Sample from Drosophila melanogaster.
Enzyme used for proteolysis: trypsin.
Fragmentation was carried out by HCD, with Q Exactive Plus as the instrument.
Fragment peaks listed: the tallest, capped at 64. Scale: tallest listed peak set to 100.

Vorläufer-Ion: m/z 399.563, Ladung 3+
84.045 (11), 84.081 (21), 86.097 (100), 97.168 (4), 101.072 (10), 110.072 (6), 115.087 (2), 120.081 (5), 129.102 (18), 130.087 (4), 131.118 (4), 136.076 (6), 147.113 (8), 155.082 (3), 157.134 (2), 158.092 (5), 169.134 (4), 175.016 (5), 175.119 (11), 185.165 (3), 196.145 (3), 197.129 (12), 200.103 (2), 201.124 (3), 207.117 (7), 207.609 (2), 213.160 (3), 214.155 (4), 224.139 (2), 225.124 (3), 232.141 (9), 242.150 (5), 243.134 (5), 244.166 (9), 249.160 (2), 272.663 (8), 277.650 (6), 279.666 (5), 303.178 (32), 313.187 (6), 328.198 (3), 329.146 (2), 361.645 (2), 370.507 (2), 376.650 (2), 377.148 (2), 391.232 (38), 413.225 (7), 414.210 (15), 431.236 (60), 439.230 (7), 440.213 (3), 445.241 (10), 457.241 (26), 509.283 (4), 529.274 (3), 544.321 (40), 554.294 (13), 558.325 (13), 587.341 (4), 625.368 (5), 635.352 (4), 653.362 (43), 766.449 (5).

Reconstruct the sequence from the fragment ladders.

Charge 3+ and m/z 399.563 put the neutral mass of the precursor at 1195.667 Da.

y ladder as read from the C-terminus, with water plus a proton (19.018) as the base:
y1 175.119: +156.101 = R
y2 232.141: +57.022 = G
y3 303.178: +71.037 = A
y4 431.236: +128.058 = Q
y5 544.321: +113.085 = L/I
Subtract the last y ion from the whole peptide (MH+): 652.35 = an unassigned stretch

From the N-terminus, the b series, with one proton (1.007) as its origin:
b(n) 328.198: +327.191 = an unassigned stretch
b(n) 457.241: +129.043 = E
b(n) 554.294: +97.053 = P
b(n) 653.362: +99.068 = V
b(n) 766.449: +113.087 = L/I

Partial sequence: <gap 327.191>EPVLQAGR. Read L as L or I.

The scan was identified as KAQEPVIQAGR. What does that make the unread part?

327.191: KAQ, 327.191 by calculation
Its calculated mass is 1195.667 Da, and the precursor gives 1195.667.

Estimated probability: 99%
Fragment assignments:
175.119	y1
232.141	y2
303.178	y3
431.236	y4
544.321	y5
272.663	y5++
328.198	b3
457.241	b4
554.294	b5
277.650	b5++
653.362	b6
766.449	b7
158.092	y1-NH3
413.225	y4-H2O
414.210	y4-NH3
207.609	y4-NH3++
439.230	b4-H2O
440.213	b4-NH3
635.352	b6-H2O
625.368	a6
169.134	internal PV-CO
185.165	internal VI-CO
197.129	internal PV
200.103	internal AQ
213.160	internal VI
214.155	internal IQ-CO
242.150	internal IQ
313.187	internal IQA
329.146	internal AQE
84.045	immonium E-H2O
84.081	immonium K-NH3
86.097	immonium L/I
101.072	immonium Q